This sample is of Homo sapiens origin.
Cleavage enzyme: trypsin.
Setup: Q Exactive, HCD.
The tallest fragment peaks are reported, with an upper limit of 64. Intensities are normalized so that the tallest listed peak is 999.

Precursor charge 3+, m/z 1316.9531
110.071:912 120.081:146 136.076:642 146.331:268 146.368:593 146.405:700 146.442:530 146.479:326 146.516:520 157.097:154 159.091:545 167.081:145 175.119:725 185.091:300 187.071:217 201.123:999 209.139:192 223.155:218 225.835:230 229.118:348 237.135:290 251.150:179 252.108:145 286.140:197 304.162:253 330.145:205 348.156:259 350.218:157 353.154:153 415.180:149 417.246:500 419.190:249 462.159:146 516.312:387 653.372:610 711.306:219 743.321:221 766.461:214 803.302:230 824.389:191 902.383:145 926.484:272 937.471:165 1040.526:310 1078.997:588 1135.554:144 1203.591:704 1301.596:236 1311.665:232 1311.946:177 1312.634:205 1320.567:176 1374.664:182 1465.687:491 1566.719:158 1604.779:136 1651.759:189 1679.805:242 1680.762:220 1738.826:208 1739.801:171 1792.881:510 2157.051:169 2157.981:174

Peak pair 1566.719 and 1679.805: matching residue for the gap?
Peak-to-peak difference 113.086; matches leucine or isoleucine (L/I), residue mass 113.084.

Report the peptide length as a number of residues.
Number of residues: 33.

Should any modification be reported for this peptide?
Yes - carbamidomethylation on C27.

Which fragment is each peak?
* 175.119 = y1 +R
* 304.162 = y2 +E
* 417.246 = y3 +I
* 516.312 = y4 +V
* 653.372 = y5 +H
* 766.461 = y6 +I
* 926.484 = y7 +C[Carbamidomethyl]
* 1040.526 = y8 +N
* 1203.591 = y9 +Y
* 1465.687 = y11 +FD
* 1651.759 = y12 +W
* 1738.826 = y13 +S
* 1078.997 = y17^2+
* 1135.554 = y18^2+ +I
* 229.118 = b2 +DL
* 286.140 = b3 +G
* 415.180 = b4 +E
* 743.321 = b7 +DNV
* 1566.719 = b14
* 1679.805 = b15 +I
* 1792.881 = b16 +I
* 1301.596 = y10-NH3
* 201.123 = a2
* 157.097 = PS-CO internal
* 167.081 = PS-H2O internal
* 185.091 = PS internal
* 187.071 = GE internal
* 209.139 = HV-CO internal
* 223.155 = HI-CO internal
* 237.135 = HV internal
* 251.150 = HI internal
* 252.108 = NH internal
* 330.145 = PSY-H2O internal
* 348.156 = PSY internal
* 350.218 = IHV internal
* 353.154 = TNH internal
* 419.190 = PSYA internal
* 110.071 = Imm-H
* 120.081 = Imm-F
* 136.076 = Imm-Y
* 159.091 = Imm-W

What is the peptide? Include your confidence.
DLGEDNVTEQTNHIIIPSYASWFDYNC[Carbamidomethyl]IHVIER
Conf.: high, 99%

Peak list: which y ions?
y1, y2, y3, y4, y5, y6, y7, y8, y9, y11, y12, y13, y17 and y18.

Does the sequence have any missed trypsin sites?
It has none.

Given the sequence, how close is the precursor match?
That is an error of -1.3 ppm, since the calculated m/z is 1316.9548.

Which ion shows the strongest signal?
What appears at m/z 201.123 is a2, namely the first 2 residues (DL), charge 1+, minus CO.